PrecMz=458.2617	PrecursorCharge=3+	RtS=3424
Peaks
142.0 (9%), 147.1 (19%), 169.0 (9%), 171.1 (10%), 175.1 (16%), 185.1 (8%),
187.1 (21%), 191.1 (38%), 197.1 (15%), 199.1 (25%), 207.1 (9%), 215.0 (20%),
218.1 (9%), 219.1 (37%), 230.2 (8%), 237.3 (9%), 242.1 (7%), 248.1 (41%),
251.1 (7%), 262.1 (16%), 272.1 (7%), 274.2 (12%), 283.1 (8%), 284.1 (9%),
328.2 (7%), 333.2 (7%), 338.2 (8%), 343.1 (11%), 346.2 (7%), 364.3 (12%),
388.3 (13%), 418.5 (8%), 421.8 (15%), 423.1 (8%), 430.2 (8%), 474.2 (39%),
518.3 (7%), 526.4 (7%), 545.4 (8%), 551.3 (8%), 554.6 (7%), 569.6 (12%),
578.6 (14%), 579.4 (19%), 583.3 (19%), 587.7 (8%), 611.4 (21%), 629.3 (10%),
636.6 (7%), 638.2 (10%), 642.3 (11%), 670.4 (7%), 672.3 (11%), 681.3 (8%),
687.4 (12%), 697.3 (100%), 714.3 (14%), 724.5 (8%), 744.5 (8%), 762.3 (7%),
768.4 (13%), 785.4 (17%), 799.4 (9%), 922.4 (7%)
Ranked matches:
  TPTVHLIHPETK (99%)
Elemental formula: C62H101N17O18 | Precursor mass error: +8.9 ppm | Matched intensity: 23% | Precursor neutral mass: 1371.763 Da | Order taken from the database: T1-P2, T3-L6, P9-E10
Ions assigned: 248.1 [y2+]; 474.2 [y4+]; 199.1 [b2+]; 611.4 [y5+]; 147.1 [y1+]; 171.1 [a2+]; 230.2 [y2-H2O+]; 724.5 [y6+]; 587.7 [y10++]; 744.5 [b7-H2O+]; 762.3 [b7+]; 272.1 [a3+]; 518.3 [b5-H2O+]

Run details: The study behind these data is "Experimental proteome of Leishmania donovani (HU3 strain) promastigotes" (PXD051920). The sample derives from Leishmania donovani. Peptides were produced with trypsin as the protease. Measured on LTQ Orbitrap Velos. Expect fragment mass errors of up to 0.5 m/z.